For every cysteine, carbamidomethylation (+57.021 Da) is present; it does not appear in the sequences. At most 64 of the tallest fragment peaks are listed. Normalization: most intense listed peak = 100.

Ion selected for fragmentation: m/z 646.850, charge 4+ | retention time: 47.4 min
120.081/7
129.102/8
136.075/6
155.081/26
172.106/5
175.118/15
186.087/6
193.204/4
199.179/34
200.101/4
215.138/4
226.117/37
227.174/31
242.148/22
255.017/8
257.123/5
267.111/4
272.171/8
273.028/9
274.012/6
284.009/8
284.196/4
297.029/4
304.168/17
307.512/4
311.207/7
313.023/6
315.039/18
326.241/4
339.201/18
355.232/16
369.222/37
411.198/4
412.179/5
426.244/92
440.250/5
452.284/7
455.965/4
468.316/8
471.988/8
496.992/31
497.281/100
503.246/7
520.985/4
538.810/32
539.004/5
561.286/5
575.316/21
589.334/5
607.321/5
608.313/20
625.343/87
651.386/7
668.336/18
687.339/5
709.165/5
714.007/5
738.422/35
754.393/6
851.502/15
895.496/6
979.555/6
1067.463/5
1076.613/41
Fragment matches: 155.081 -> internal-GP | 172.106 -> internal-QA-CO | 175.118 -> y1 | 186.087 -> internal-GQ | 199.179 -> a2 | 200.101 -> internal-QA | 226.117 -> internal-PGA | 227.174 -> b2 | 242.148 -> internal-LQ | 257.123 -> internal-QQ | 272.171 -> y2 | 284.196 -> internal-LLG | 339.201 -> internal-PGAL | 355.232 -> internal-LLQ | 369.222 -> y3 | 411.198 -> internal-PGAGQ | 426.244 -> y4 | 452.284 -> internal-PGALL | 468.316 -> b5 | 497.281 -> y5 | 538.810 -> y11^2+ | 589.334 -> y12^2+ | 608.313 -> y6-NH3 | 625.343 -> y6 | 651.386 -> b8-H2O | 738.422 -> y7 | 851.502 -> y8 | 979.555 -> y10 | 1076.613 -> y11
Possible identities:
#1 LLLGAGSGPGAGQQQATPGALLQAGPPR selected as M+1 25%
#2 LLLGAGSGPGAGQQQ[+0.9840]ATPGALLQAGPPR 25%
#3 LLLGAGSGPGAGQQ[+0.9840]QATPGALLQAGPPR 20%
#4 LLLGAGSGPGAGQ[+0.9840]QQATPGALLQAGPPR 20%
From protein: U5 small nuclear ribonucleoprotein 40 kDa protein (SNRNP40, Q96DI7)
Species: Homo sapiens
Observed mass: 2583.371 Da (M+1 peak)

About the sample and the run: The sample under study is from Homo sapiens. Tandem mass spectra were obtained by HCD.